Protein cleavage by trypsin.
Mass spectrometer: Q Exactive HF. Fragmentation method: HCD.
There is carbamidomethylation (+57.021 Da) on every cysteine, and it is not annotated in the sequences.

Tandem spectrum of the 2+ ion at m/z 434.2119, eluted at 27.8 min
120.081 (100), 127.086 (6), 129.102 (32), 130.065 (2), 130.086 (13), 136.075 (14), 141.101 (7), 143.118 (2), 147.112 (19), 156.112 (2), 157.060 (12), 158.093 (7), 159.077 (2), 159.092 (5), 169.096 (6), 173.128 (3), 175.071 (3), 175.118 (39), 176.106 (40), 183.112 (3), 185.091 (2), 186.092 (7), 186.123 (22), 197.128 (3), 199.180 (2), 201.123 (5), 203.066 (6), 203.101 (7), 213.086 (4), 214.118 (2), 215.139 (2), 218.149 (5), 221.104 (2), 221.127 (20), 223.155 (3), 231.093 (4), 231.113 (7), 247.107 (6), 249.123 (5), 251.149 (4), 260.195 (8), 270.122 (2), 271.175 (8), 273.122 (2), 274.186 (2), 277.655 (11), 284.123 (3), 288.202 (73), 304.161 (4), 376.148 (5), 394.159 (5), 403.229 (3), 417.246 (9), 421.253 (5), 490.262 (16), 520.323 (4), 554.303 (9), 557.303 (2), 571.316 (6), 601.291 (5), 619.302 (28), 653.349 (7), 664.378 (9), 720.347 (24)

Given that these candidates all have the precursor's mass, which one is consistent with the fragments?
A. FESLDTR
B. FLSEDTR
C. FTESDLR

Choose C, FTESDLR.

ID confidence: confident
Explained peaks: imm(F) (120.081); y1-17 (158.093); int SD-28 (175.071); y1 (175.118); int SD (203.066); a2 (221.127); b2-18 (231.113); b2 (249.123); y2-17 (271.175); y2 (288.202); y3 (403.229); y4 (490.262); y5-18 (601.291); y5 (619.302); y6 (720.347)